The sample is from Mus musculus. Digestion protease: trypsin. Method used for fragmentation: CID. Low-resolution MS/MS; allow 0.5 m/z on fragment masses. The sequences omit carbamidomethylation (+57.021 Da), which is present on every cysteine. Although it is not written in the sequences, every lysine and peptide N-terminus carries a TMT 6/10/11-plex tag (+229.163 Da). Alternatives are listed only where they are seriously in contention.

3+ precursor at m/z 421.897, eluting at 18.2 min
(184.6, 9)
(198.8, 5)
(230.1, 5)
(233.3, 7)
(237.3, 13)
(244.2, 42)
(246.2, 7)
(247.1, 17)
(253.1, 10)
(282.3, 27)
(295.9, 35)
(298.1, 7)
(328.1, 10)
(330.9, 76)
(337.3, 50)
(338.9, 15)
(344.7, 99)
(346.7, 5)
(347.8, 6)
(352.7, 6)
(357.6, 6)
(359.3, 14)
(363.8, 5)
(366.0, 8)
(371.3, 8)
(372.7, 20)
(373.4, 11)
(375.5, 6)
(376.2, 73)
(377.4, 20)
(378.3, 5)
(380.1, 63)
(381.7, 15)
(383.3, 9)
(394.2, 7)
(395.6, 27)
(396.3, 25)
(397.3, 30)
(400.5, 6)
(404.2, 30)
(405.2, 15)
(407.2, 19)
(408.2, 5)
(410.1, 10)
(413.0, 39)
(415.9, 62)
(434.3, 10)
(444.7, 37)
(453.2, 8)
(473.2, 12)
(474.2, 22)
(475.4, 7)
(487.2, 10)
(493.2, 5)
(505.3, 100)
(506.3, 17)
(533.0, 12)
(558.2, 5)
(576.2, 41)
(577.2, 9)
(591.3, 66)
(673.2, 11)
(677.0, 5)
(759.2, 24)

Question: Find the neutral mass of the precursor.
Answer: Take the m/z, subtract 1.00728, multiply what remains by 3, and you get 1262.669 Da.

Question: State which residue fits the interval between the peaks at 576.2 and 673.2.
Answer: Taking the difference yields 97.0, in agreement with proline (P), residue mass 97.1.

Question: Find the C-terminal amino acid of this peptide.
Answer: Lysine, K.

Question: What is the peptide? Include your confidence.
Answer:
1. S(ph)PPPAEK - 0.99

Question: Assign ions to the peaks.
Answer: 505.3 -> y2, 344.7 -> b4^2, 376.2 -> y1, 591.3 -> b3, 380.1 -> b5^2, 415.9 -> parent-18^3, 337.3 -> y4^2, 576.2 -> y3, 444.7 -> b6^2, 295.9 -> b4-98^2, 397.3 -> b1, 759.2 -> b5, 377.4 -> y1 isotope, 506.3 -> y2 isotope, 359.3 -> y1-17, 673.2 -> y4, 434.3 -> y6^2, 487.2 -> y2-18, 577.2 -> y3 isotope, 371.3 -> b5-18^2, 493.2 -> b3-98, 558.2 -> y3-18

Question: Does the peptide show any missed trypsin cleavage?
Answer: No, none.

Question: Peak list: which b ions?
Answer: b1, b3, b4, b5 and b6.

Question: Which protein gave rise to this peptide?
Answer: BAG family molecular chaperone regulator 3 (Bag3, Q9JLV1), residues 360 to 366 (shared; other genes: 1).